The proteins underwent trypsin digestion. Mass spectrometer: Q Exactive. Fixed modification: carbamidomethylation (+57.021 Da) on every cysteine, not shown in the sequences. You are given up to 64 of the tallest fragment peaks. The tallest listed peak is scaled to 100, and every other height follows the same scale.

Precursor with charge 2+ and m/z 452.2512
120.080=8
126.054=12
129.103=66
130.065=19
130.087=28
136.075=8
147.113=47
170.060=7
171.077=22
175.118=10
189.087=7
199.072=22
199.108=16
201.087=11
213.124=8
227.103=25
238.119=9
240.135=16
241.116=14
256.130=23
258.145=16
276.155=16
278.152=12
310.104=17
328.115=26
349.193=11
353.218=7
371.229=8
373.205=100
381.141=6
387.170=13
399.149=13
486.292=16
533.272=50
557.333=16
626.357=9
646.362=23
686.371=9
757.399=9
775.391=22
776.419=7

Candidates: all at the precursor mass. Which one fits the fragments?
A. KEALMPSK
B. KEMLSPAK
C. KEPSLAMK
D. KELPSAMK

The answer is D, KELPSAMK.

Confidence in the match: firm
Peaks accounted for: 129.103: y1-H2O, 533.272: y5, 147.113: y1, 130.087: y1-NH3, 646.362: y6, 256.130: PSA internal, 775.391: y7, 258.145: b2, 240.135: b2-H2O, 241.116: b2-NH3, 387.170: PSAM internal, 278.152: y2, 349.193: y3, 626.357: b6, 757.399: b7, 238.119: PSA-H2O internal, 371.229: b3, 353.218: b3-H2O